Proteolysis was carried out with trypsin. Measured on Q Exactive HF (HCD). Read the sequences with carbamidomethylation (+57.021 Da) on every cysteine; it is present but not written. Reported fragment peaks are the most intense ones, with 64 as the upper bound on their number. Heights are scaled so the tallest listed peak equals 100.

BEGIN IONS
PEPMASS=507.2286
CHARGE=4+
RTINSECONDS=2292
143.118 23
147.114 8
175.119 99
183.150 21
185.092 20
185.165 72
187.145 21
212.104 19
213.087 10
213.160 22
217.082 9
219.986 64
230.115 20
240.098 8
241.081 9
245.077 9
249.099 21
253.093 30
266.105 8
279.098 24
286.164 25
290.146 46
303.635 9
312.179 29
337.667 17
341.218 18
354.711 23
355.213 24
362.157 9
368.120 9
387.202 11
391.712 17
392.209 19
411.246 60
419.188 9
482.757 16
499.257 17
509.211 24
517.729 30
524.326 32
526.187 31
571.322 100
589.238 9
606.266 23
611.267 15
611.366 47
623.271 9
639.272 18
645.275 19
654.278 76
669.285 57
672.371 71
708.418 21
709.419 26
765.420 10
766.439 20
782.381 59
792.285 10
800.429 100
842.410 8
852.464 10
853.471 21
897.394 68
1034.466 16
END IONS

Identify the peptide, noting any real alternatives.
NQHEPISADHDLYSEDR (99%)

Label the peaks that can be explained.
175.119 = y1; 290.146 = y2; 419.188 = y3; 669.285 = y5; 897.394 = y7; 517.729 = y8^2; 654.278 = y11^2; 509.211 = b4; 606.266 = b5; 303.635 = b5^2; 645.275 = y11-18^2; 362.157 = b3-18; 589.238 = b5-17; 368.120 = int DHD
Probable co-eluting peptide: QEYDESGPSIVHR (3+), giving 312.179 = y2; 411.246 = y3; 611.366 = y5; 708.418 = y6; 852.464 = y8